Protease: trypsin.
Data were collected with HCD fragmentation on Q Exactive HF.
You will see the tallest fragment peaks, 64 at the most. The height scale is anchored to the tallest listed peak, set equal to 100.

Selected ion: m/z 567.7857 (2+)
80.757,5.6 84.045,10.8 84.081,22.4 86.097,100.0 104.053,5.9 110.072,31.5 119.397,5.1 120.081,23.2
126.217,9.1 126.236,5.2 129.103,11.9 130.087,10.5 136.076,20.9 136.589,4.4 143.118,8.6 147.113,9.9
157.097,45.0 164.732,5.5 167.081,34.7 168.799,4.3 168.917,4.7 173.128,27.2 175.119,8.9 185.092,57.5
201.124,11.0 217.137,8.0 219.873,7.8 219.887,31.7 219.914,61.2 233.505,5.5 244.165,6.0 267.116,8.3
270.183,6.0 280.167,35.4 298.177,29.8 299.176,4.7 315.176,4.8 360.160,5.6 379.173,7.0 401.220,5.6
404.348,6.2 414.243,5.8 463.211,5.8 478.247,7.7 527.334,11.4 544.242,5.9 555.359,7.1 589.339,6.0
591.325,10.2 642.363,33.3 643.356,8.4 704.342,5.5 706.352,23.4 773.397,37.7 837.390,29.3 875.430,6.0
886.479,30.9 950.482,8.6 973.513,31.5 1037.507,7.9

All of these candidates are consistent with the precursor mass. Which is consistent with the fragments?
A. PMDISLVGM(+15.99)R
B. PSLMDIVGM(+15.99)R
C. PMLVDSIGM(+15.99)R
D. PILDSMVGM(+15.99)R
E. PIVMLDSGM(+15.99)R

Answer: B

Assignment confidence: very strong, 99%
Assigned peaks:
86.097,imm L/I
185.092,b2
157.097,a2
773.397,y7-CH4SO
280.167,b3-H2O
167.081,b2-H2O
973.513,y9-CH4SO
886.479,y8-CH4SO
298.177,b3
837.390,y7
173.128,internal-SL-CO
706.352,y6
201.124,internal-SL
591.325,y5
175.119,y1
950.482,y8
1037.507,y9
478.247,y4
379.173,y3
270.183,a3
544.242,b5
104.053,imm M
414.243,y4-CH4SO
360.160,internal-LMD
315.176,y3-CH4SO